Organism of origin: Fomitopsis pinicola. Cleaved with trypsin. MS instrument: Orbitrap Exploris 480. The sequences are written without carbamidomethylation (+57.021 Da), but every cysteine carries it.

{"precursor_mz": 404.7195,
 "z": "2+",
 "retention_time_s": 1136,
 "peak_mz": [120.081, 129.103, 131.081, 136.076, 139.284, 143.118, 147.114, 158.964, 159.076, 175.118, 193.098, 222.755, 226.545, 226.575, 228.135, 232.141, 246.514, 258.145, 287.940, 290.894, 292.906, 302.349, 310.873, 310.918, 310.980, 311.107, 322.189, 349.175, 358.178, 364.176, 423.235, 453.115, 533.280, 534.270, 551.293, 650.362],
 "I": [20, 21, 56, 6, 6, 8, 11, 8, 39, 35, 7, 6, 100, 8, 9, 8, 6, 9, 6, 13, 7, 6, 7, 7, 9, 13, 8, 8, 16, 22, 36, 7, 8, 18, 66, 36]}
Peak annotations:
m/z 175.118: y(1)
m/z 322.189: y(2)
m/z 423.235: y(3)
m/z 551.293: y(4)
m/z 650.362: y(5)
m/z 159.076: b(2)
m/z 258.145: b(3)
m/z 533.280: y(4)-18
m/z 534.270: y(4)-17
m/z 131.081: a(2)
m/z 228.135: int. VQ
m/z 120.081: immonium F
Best candidate: SAVQTFR, confident
Formula: C35H57N11O11 | Calculated monoisotopic mass: 807.4239 Da | Backbone bonds with an ion: 5 of 6 | Neutral mass: 807.424 Da | Residues the ladder does not order: S1-A2